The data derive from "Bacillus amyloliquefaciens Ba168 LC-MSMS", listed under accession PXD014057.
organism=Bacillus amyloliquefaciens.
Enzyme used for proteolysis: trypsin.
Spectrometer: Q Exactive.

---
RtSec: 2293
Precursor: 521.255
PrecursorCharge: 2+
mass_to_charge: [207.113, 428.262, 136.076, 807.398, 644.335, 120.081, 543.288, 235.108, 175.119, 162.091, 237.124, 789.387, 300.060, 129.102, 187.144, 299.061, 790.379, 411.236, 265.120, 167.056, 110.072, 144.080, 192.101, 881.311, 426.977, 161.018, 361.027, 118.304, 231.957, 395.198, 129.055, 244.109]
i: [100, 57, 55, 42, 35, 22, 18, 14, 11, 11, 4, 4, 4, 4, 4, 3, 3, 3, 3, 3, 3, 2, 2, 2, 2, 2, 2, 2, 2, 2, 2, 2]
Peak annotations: y1 at 175.12, y4 at 428.26, y5 at 543.29, y6 at 644.34, y7 at 807.40, b2 at 235.11, y4-NH3 at 411.24, y7-H2O at 789.39, y7-NH3 at 790.38, y7-H2O++ at 395.20, a2 at 207.11, internal YT-CO at 237.12, internal YT at 265.12, imm. F at 120.08, imm. Y at 136.08
Top hit: SFYTDGPVR [99%]
Chemical formula: C47H68N12O15
Matched intensity: 88%
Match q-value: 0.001
Termini: one end was not made by the enzyme
Residues whose order the peaks leave open: S1-F2, G6-V8